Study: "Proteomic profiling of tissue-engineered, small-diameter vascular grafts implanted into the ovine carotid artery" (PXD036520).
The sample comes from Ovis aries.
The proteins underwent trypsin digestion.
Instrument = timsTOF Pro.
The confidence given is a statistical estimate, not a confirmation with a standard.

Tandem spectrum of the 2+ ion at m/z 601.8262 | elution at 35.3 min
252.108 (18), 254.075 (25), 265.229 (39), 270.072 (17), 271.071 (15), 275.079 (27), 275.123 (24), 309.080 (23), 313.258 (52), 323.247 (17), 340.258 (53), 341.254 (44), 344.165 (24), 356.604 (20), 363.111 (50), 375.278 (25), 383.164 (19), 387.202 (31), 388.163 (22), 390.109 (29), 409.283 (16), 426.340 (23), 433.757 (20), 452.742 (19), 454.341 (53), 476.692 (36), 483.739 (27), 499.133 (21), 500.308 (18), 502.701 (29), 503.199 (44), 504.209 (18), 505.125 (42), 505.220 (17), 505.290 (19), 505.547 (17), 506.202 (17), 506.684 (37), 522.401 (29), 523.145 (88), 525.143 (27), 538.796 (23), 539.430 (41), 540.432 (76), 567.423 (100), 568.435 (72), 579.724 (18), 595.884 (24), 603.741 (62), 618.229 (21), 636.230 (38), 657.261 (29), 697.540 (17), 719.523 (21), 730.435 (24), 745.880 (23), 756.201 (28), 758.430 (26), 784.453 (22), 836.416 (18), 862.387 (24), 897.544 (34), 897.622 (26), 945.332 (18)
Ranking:
1) KVLLILC[+57.0215]GGDD (near certain, 99%)
Error: +0.2 ppm; Explained intensity: 37%; Bond coverage: 6 of 10; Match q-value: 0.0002; Precursor neutral mass: 1201.638 Da; Order not fixed by the main ion series: K1-L3, G9-D11
Interpreted peaks:
252.108 18 n/a
254.075 25 n/a
265.229 39 n/a
270.072 17 n/a
271.071 15 n/a
275.079 27 int(C[+57.0215]GG)
275.123 24 n/a
309.080 23 n/a
313.258 52 a3
323.247 17 b3-18
340.258 53 int(LLI)
341.254 44 b3
344.165 24 n/a
356.604 20 n/a
363.111 50 y4
375.278 25 n/a
383.164 19 n/a
387.202 31 n/a
388.163 22 int(LC[+57.0215]GG)
390.109 29 int(C[+57.0215]GGD)
409.283 16 n/a
426.340 23 n/a
433.757 20 n/a
452.742 19 n/a
454.341 53 b4
476.692 36 n/a
483.739 27 n/a
499.133 21 n/a
500.308 18 n/a
502.701 29 n/a
503.199 44 n/a
504.209 18 n/a
505.125 42 y5-18
505.220 17 n/a
505.290 19 n/a
505.547 17 n/a
506.202 17 n/a
506.684 37 n/a
522.401 29 n/a
523.145 88 y5
525.143 27 n/a
538.796 23 n/a
539.430 41 a5
540.432 76 n/a
567.423 100 b5
568.435 72 n/a
579.724 18 n/a
595.884 24 n/a
603.741 62 n/a
618.229 21 y6-18
636.230 38 y6
657.261 29 n/a
697.540 17 n/a
719.523 21 n/a
730.435 24 n/a
745.880 23 n/a
756.201 28 n/a
758.430 26 n/a
784.453 22 n/a
836.416 18 n/a
862.387 24 y8
897.544 34 b8
897.622 26 n/a
945.332 18 n/a